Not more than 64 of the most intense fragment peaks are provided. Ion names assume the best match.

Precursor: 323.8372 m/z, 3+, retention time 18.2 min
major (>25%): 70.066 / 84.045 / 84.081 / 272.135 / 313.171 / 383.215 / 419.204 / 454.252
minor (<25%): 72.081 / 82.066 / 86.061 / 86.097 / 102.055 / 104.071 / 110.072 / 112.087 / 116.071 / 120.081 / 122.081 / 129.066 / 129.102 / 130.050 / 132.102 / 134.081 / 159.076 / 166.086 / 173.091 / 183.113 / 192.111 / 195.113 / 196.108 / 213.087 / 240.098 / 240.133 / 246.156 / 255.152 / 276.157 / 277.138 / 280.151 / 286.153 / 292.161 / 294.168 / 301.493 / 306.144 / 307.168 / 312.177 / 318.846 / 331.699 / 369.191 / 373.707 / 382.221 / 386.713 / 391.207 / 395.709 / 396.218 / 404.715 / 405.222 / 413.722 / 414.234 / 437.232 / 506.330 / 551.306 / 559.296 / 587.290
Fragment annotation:
246.156: y(2)
383.215: y(3)
192.111: y(3)²⁺
454.252: y(4)
551.306: y(5)
276.157: y(5)²⁺
272.135: b(2)
419.204: b(3)
587.290: b(5)
391.207: a(3)
559.296: a(5)
294.168: int(HR)
70.066: immonium P
110.072: immonium H
112.087: immonium R-NH3
120.081: immonium F
Plausible peptides:
1. RDFPAHRA	0.99
Monoisotopic mass: 968.4940 Da | Intensity explained: 47% | Bonds covered: 5 of 7 | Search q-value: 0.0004 | Protein match: Kelch-like protein 21 (KLHL21, Q9UJP4) | Position in protein: 45-52 | Precursor neutral mass: 968.490 Da

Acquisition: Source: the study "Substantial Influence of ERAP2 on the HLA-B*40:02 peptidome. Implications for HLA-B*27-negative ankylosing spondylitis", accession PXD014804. Species sampled: Homo sapiens. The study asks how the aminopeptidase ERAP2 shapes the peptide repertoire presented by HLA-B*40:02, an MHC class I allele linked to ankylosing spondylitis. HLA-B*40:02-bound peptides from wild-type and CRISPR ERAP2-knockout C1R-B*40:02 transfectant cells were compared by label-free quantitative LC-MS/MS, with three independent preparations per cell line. Sample conditions: strain: HMy2.C1R transfected with HLA-B*40:02; material: B lymphoblastoid cells; extract: HLA class I-bound peptides (W6/32 immunoaffinity, acid elution). No protease digestion was performed before the peptides were measured. Run on Q Exactive, fragmented with HCD.